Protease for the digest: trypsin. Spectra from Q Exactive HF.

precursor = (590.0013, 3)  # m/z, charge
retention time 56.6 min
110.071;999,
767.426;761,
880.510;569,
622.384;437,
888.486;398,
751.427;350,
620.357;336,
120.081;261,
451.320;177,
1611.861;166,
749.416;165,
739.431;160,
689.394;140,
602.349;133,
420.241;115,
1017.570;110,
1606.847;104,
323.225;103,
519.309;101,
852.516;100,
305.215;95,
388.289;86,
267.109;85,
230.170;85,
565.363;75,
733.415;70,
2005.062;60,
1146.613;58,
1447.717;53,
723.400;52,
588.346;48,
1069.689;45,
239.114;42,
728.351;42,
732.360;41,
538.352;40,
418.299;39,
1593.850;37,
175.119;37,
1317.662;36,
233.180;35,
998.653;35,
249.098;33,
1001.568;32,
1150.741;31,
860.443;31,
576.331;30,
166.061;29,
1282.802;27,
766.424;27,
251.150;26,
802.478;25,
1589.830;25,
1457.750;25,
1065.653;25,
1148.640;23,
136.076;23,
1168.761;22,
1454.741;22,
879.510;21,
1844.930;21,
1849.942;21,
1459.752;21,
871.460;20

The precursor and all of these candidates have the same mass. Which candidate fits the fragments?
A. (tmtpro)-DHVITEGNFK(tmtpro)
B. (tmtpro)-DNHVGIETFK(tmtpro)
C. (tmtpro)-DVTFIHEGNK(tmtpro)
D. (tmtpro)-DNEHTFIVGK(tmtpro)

C: (tmtpro)-DVTFIHEGNK(tmtpro). Ion matches (b and y): 3 for A, 3 for B, 14 for C and 3 for D.

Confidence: high, 99%
Fragment matches: 110.071 [immonium H]; 120.081 [immonium F]; 239.114 [HE-CO internal]; 249.098 [HE-H2O internal]; 251.150 [IH internal]; 267.109 [HE internal]; 305.215 [whole tag]; 420.241 [b1]; 451.320 [y1]; 519.309 [b2]; 565.363 [y2]; 602.349 [b3-H2O]; 620.357 [b3]; 622.384 [y3]; 733.415 [y4-H2O]; 739.431 [a4]; 749.416 [b4-H2O]; 751.427 [y4]; 767.426 [b4]; 852.516 [a5]; 871.460 [y5-NH3]; 880.510 [b5]; 888.486 [y5]; 1001.568 [y6]; 1017.570 [b6]; 1146.613 [b7]; 1148.640 [y7]